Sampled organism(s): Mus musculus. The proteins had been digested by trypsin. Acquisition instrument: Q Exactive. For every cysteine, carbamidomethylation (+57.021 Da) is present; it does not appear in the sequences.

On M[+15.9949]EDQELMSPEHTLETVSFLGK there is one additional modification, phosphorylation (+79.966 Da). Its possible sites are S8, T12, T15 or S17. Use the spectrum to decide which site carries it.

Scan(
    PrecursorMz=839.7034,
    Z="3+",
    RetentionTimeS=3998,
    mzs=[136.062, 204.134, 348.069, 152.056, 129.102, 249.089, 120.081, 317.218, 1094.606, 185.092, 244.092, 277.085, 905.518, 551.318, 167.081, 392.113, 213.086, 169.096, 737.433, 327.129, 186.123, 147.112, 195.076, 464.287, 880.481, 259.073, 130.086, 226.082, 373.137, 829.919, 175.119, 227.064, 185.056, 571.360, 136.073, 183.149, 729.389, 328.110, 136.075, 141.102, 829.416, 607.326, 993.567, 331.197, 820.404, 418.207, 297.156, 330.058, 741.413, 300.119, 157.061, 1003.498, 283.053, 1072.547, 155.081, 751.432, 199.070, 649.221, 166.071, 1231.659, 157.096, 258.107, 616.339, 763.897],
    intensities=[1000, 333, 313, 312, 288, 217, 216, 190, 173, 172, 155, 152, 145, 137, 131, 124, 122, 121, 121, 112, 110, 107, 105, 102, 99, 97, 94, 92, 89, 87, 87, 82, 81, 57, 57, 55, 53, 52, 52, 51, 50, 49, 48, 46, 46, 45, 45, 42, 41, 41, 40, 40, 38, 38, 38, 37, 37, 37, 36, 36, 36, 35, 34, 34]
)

The modification must be on S8, not on T12, to fit y13^2 at 729.389, y10 at 1094.606 and y11 at 1231.659. y13^2 at 729.389, y8 at 880.481 and y10 at 1094.606 can be matched with the modification on S8, but not with it on T15. Localization to S8 is in line with y5 at 551.318, y8 at 880.481 and y10 at 1094.606; localization to S17 is not. Answer: S8 (M[+15.9949]EDQELMS[+79.9663]PEHTLETVSFLGK).

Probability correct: 0.99
Ion assignments: y2 (204.134), y1-H2O (129.102), a2 (249.089), immonium F (120.081), y3 (317.218), y10 (1094.606), b2 (277.085), y5 (551.318), b3 (392.113), b2-CH4SO (213.086), y2-H2O (186.123), y1 (147.112), y4 (464.287), y8 (880.481), b2-H2O (259.073), y1-NH3 (130.086), int. EDQ (373.137), y15-H3PO4^2+i (829.919), y13^2 (729.389), y15-H3PO4^2 (829.416), y11-H2O^2 (607.326), y9 (993.567), y7 (751.432), b5 (649.221), y11 (1231.659), y11^2 (616.339), y14-H3PO4^2 (763.897)